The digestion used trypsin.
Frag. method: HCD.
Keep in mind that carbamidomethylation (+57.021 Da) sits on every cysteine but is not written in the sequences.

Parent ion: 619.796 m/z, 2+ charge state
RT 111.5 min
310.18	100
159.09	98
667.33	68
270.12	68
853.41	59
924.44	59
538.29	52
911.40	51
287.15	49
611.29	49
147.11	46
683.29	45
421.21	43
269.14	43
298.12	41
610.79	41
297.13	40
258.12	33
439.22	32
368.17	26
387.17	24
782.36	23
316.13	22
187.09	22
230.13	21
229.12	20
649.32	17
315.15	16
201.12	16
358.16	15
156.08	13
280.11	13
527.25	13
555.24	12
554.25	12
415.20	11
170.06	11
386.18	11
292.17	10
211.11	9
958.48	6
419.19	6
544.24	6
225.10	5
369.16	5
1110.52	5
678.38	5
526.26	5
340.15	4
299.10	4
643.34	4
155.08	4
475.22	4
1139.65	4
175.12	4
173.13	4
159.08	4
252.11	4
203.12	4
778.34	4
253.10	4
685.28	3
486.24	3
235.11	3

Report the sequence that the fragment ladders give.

The precursor appears at m/z 619.796 with charge 2+; its neutral mass is 1237.577 Da.

y ladder as read from the C-terminus, with water plus a proton (19.018) as the base:
y1 147.11: +128.09 = K
y2 310.18: +163.07 = Y
y3 439.22: +129.04 = E
y4 538.29: +99.07 = V
y5 667.33: +129.04 = E
y6 853.41: +186.08 = W
y7 924.44: +71.03 = A
y8 1110.52: +186.08 = W
From: last y ion; to: whole peptide (MH+); difference: 128.06 = Q

The b series is read from the N-terminus and starts from a proton (1.007):
b2 315.15: +314.14 = possibly Q + W
b3 386.18: +71.03 = A

So the match is QWAWEVEYK, and its mass works out to 1237.577 Da.

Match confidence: firm
Peak assignments:
- y2, 310.18
- imm W, 159.09
- y5, 667.33
- y6, 853.41
- y7, 924.44
- y4, 538.29
- b7-H2O, 911.40
- a2, 287.15
- precursor-H2O 2+ M+1, 611.29
- y1, 147.11
- b5-H2O, 683.29
- y3-H2O, 421.21
- b2-NH3, 298.12
- precursor-H2O 2+, 610.79
- b2-H2O, 297.13
- internal WA, 258.12
- y3, 439.22
- b3-H2O, 368.17
- internal AWE, 387.17
- b6-H2O, 782.36
- internal WE, 316.13
- internal WA-CO, 230.13
- internal EV, 229.12
- y5-H2O, 649.32
- b2, 315.15
- internal EV-CO, 201.12
- internal EVE, 358.16
- b4-NH3, 555.24
- b4-H2O, 554.25
- internal WEV, 415.20
- b3, 386.18
- y2-H2O, 292.17
- internal EV-H2O, 211.11
- internal WEVE, 544.24
- y8, 1110.52
- internal EVE-H2O, 340.15